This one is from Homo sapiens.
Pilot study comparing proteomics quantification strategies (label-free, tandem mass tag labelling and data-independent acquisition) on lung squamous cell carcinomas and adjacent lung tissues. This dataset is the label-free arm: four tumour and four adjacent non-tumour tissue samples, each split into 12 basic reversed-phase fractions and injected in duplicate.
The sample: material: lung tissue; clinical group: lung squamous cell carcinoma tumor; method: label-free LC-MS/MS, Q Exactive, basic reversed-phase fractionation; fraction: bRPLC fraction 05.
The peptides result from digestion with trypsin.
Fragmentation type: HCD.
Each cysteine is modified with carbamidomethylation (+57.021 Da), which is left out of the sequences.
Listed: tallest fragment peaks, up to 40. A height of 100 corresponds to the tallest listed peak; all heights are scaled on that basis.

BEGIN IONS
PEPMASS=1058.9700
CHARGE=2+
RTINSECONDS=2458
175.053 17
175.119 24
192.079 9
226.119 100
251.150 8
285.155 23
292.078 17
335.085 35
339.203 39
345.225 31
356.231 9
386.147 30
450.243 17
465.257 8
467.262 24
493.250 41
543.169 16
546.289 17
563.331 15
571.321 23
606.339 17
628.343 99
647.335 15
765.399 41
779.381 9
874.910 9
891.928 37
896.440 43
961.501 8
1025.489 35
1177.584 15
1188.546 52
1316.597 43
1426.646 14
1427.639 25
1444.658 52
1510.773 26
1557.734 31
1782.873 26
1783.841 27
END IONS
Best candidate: [Carbamyl]-MCPQLQQYEMHGPEGLR, 0.99
Modifications: carbamylation on the N-terminus | Monoisotopic mass: 2115.9289 Da | Precursor error: -1.6 ppm | Taxon: Homo sapiens | Measured neutral mass: 2115.925 Da | Stretches of unproven order: P3-Q4, P13-E14, G15-L16
Peak annotations:
175.053: b1
175.119: y1
226.119: int PQ
335.085: b2
339.203: int PQL
345.225: y3
386.147: int CPQ
467.262: int PQLQ
543.169: b4-NH3
571.321: y5
628.343: y6
765.399: y7
779.381: y13^2
891.928: y15^2
896.440: y8
1025.489: y9
1188.546: y10
1316.597: y11
1426.646: y12-H2O
1427.639: y12-NH3
1444.658: y12
1557.734: y13
1782.873: y15